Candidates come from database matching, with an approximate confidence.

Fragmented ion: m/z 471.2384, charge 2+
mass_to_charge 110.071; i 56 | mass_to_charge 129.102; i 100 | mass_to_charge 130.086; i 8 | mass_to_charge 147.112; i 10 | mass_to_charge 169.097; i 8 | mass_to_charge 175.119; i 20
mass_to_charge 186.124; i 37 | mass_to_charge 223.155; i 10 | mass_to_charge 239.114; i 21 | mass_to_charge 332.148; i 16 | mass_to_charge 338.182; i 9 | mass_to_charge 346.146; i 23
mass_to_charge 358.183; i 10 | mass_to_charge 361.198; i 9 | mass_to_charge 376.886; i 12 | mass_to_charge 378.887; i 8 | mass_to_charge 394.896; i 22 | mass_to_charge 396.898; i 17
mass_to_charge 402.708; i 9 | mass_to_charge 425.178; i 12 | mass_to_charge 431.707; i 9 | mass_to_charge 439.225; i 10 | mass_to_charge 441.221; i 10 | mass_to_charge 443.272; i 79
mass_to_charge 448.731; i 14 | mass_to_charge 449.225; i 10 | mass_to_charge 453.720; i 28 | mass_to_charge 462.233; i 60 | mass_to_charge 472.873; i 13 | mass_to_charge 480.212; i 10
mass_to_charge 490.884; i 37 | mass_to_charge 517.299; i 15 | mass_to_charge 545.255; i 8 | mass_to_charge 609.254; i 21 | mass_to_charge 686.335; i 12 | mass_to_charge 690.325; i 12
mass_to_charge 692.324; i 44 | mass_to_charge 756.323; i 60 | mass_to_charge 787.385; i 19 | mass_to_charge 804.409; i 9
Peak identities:
mz,ion
175.119,y1
361.198,y2
517.299,y3
804.409,y6
402.708,y6^2
239.114,b2
425.178,b4
686.335,y5-NH3
787.385,y6-NH3
462.233,precursor-H2O^2
110.071,Imm-H
Suggested sequence: HTADRWR
P(correct): 0.99
PTMs: none; Elemental formula: C40H60N16O11; Matched intensity: 27%; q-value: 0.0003; Protein's organism: Homo sapiens; Precursor neutral mass: 940.462 Da

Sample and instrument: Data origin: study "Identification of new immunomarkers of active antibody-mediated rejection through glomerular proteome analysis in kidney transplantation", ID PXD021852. Source organism: Homo sapiens. The sample: material: laser-microdissected glomeruli from FFPE kidney allograft biopsy. Enzyme used for proteolysis: trypsin. Acquired on Orbitrap Fusion Lumos.